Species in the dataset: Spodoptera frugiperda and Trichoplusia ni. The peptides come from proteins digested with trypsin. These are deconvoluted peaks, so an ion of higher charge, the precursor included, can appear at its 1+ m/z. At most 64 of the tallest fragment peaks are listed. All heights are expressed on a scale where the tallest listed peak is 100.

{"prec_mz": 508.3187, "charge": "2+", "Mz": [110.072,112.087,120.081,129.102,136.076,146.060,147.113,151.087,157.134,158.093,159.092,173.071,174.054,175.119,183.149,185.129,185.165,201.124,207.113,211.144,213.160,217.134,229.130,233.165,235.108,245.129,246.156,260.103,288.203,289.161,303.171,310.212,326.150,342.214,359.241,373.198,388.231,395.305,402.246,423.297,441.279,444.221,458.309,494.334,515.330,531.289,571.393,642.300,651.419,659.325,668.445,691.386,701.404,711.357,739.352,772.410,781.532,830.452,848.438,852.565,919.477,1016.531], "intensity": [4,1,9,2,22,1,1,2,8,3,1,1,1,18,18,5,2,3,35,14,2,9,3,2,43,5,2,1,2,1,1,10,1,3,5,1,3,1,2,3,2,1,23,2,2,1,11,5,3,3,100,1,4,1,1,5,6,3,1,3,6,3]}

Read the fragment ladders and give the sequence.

The uncharged mass of the precursor at m/z 508.3187 (2+) is 1014.623 Da.

The y ladder begins at 19.018 (water plus a proton) and is read from the C-terminus:
y1 175.119: +156.101 = R
y2 246.156: +71.037 = A
y3 359.241: +113.085 = L/I
y4 458.309: +99.068 = V
y5 571.393: +113.084 = L/I
y6 668.445: +97.052 = P
y7 781.532: +113.087 = L/I
y8 852.565: +71.033 = A
Step from the last y ion to MH+: 163.07 = Y

The match is the peptide YAIPIVLAR. Its calculated mass is 1014.623 Da. The mass differences alone cannot distinguish L from I.

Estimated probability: 99%
Peak identities: {"175.119": "y1", "246.156": "y2", "359.241": "y3", "458.309": "y4", "571.393": "y5", "668.445": "y6", "781.532": "y7", "852.565": "y8", "235.108": "b2", "158.093": "y1-NH3", "229.130": "y2-NH3", "342.214": "y3-NH3", "441.279": "y4-NH3", "651.419": "y6-NH3", "207.113": "a2", "157.134": "internal-AI-CO", "183.149": "internal-IP-CO", "185.129": "internal-AI", "185.165": "internal-IV-CO", "211.144": "internal-IP", "213.160": "internal-IV", "310.212": "internal-PIV", "423.297": "internal-IPIV", "494.334": "internal-PIVLA", "112.087": "immonium R-NH3", "136.076": "immonium Y"}